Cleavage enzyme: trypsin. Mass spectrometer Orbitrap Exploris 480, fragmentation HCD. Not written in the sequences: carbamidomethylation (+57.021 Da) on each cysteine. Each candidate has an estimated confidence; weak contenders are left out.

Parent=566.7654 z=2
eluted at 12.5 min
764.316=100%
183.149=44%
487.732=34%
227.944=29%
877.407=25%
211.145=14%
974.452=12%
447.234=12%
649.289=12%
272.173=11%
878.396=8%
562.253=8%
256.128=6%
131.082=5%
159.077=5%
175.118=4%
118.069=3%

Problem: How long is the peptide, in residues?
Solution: Residue count: 11.

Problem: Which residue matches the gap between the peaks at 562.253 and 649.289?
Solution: The gap is 87.036, which matches serine (S), residue mass 87.032.

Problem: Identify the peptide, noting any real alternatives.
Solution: SAPIN[+0.9840]SDSQGR (confidence 99%)

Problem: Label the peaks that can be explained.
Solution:
175.118  y1
447.234  y4
562.253  y5
649.289  y6
764.316  y7
877.407  y8
974.452  y9
487.732  y9^2+
159.077  b2
256.128  b3
131.082  a2
183.149  int. PI-28
211.145  int. PI

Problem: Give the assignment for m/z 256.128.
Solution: m/z 256.128 is assigned as b3, that is, the first 3 residues (SAP), charge 1+.

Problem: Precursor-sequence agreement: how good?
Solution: Calculation gives m/z 566.7651, hence an error of +0.5 ppm.

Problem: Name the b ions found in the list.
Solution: b2 and b3.

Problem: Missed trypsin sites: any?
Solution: No missed cleavages.